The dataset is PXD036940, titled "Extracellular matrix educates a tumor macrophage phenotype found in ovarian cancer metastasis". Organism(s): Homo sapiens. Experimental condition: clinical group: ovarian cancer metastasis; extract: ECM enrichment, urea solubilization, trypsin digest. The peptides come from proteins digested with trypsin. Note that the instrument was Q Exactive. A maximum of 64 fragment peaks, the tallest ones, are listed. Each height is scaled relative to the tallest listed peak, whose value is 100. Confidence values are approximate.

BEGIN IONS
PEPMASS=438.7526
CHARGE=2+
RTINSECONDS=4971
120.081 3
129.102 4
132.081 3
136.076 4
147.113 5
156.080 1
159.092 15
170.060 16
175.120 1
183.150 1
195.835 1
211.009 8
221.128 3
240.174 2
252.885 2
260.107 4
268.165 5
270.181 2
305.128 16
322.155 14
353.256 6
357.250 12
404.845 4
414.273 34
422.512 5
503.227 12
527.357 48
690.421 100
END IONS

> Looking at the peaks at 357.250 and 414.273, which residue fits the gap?
The spacing of 57.023 matches glycine (G), whose residue mass is 57.021.

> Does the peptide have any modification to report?
Nope.

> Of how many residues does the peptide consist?
It contains 7 residues.

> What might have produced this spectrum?
WYLGPLK
ID confidence: 99%

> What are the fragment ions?
y1 (147.113), y3 (357.250), y4 (414.273), y5 (527.357), y6 (690.421), y1-18 (129.102), a2 (322.155), internal LGP (268.165), imm(Y) (136.076), imm(W) (159.092)